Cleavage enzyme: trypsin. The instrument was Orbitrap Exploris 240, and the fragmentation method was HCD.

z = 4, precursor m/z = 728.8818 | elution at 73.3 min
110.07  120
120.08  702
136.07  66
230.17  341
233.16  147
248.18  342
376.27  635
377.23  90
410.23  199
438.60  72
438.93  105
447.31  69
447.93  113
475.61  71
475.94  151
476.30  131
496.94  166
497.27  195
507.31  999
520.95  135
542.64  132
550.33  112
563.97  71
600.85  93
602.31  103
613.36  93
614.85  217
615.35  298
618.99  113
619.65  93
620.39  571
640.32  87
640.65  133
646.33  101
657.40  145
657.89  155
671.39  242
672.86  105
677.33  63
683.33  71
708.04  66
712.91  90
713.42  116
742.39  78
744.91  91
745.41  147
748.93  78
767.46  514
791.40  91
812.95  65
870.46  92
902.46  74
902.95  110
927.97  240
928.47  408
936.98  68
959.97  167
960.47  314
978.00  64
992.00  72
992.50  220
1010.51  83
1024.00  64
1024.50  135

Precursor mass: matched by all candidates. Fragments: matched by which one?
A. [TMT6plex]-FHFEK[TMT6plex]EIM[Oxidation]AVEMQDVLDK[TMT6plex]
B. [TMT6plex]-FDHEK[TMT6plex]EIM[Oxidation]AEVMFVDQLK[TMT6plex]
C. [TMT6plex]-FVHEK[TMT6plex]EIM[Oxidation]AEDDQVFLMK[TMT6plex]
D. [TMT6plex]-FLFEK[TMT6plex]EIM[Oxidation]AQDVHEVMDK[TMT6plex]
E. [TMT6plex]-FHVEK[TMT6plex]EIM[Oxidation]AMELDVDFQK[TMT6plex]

The answer is C, [TMT6plex]-FVHEK[TMT6plex]EIM[Oxidation]AEDDQVFLMK[TMT6plex].

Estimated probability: 0.99
Peaks accounted for:
- 110.07: immonium H
- 120.08: immonium F
- 230.17: tag ion
- 376.27: y1+
- 377.23: b1+
- 410.23: b6+++
- 447.93: b7+++
- 476.30: b2+
- 496.94: b8+++
- 497.27: b8+++ 13C
- 507.31: y2+
- 550.33: b5++
- 613.36: b3+
- 614.85: b6++
- 615.35: b6++ 13C
- 620.39: y3+
- 640.32: b12+++
- 640.65: b12+++ 13C
- 671.39: b7++
- 742.39: b4+
- 744.91: b8++
- 745.41: b8++ 13C
- 767.46: y4+
- 902.46: b11++
- 902.95: b11++ 13C
- 959.97: b12++
- 960.47: b12++ 13C
- 1024.00: b13++
- 1024.50: b13++ 13C